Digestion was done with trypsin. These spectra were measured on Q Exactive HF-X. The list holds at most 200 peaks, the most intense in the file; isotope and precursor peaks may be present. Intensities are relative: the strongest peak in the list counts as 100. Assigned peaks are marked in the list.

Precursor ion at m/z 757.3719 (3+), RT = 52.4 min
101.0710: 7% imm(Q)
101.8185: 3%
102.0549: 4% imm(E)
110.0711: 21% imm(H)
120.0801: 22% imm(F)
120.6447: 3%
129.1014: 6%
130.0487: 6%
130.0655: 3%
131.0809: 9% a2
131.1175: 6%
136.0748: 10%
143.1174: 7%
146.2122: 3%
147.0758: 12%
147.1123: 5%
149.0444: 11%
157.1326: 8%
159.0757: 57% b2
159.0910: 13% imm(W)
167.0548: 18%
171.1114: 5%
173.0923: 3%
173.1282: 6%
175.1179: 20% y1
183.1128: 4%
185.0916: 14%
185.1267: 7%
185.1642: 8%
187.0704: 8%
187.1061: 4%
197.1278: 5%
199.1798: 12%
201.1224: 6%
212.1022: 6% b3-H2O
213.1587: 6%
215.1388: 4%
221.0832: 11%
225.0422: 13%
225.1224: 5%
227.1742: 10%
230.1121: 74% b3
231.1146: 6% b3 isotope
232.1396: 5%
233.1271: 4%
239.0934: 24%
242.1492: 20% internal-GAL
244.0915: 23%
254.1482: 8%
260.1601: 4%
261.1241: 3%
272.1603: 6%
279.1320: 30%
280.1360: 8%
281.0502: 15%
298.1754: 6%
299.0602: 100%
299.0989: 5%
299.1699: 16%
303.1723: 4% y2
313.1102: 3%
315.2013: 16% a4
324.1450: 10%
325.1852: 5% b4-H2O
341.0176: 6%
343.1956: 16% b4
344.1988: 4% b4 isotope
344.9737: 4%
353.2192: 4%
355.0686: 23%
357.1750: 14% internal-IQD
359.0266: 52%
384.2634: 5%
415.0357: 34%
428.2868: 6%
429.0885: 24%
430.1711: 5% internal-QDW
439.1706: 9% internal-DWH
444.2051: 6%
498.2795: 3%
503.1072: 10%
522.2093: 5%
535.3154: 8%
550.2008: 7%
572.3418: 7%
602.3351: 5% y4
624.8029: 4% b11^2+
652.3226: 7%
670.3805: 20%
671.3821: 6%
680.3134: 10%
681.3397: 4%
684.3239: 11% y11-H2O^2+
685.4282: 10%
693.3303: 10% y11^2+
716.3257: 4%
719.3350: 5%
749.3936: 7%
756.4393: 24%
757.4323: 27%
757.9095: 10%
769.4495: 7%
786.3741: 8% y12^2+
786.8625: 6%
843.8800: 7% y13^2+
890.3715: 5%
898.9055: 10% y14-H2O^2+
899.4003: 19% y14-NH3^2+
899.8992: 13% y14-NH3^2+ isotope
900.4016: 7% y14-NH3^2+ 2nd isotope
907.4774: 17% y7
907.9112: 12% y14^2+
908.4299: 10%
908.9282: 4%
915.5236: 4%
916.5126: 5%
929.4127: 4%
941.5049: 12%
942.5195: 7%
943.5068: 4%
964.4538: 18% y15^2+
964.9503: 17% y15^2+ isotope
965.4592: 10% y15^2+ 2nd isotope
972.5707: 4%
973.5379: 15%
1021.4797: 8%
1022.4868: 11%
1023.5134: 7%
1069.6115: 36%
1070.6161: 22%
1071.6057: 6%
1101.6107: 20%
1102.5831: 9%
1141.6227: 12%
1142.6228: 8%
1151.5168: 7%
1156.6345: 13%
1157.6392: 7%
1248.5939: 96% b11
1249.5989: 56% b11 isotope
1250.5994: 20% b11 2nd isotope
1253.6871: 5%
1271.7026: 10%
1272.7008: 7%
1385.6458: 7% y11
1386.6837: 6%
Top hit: TGALIQDWHPEDSAFWLQR, probability 99%
Modified residues: none; Molecular formula: C104H148N28O30; Monoisotopic mass: 2269.0916 Da; Explained intensity: 38%; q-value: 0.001; Measured neutral mass: 2269.094 Da